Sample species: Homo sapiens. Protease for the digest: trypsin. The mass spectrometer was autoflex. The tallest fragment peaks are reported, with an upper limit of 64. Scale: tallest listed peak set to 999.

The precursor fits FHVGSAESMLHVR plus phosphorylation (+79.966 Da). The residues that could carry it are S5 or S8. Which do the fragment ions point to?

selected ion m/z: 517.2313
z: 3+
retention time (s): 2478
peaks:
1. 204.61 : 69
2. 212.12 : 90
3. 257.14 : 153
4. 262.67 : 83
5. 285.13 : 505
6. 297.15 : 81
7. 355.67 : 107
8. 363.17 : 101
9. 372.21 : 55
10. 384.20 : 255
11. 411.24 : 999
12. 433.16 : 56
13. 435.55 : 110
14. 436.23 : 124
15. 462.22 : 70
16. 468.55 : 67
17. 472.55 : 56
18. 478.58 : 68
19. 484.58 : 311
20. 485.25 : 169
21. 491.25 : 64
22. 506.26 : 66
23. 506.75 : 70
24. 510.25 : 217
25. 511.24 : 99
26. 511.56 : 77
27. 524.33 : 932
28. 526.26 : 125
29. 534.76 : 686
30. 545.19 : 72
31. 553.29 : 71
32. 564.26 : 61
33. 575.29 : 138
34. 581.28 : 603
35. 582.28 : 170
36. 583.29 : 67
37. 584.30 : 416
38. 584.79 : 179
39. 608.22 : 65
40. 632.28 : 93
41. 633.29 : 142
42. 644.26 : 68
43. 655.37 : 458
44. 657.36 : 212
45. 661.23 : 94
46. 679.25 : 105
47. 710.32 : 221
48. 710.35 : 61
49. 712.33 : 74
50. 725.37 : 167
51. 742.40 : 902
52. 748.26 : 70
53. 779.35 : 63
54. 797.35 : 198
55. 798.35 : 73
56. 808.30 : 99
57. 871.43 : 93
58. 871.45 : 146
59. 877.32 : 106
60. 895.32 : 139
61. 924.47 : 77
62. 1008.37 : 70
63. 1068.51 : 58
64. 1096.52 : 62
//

S5 is the modified position, so the peptide reads FHVGS[Phospho]AESMLHVR. A fit to y7²⁺ at 436.23, y6 at 742.40 and y7 at 871.45 is obtained with S5 and not with S8.

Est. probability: 0.99
Fragment assignments: 257.14 is a2; 262.67 is y4²⁺; 285.13 is b2; 355.67 is b7-H3PO4²⁺; 384.20 is b3; 411.24 is y3; 436.23 is y7²⁺; 484.58 is p-H3PO4³⁺; 506.26 is y9-H3PO4²⁺; 510.25 is b5-H3PO4; 511.24 is p-H2O³⁺; 511.56 is p-NH3³⁺; 524.33 is y4; 534.76 is y10-H3PO4²⁺; 581.28 is b6-H3PO4; 584.30 is y11-H3PO4²⁺; 608.22 is b5; 633.29 is y11²⁺; 655.37 is y5; 679.25 is b6; 710.32 is b7-H3PO4; 725.37 is y6-NH3; 742.40 is y6; 797.35 is b8-H3PO4; 808.30 is b7; 871.45 is y7; 877.32 is b8-H2O; 895.32 is b8; 924.47 is y8-H2O; 1008.37 is b9-H2O; 1068.51 is y10-H3PO4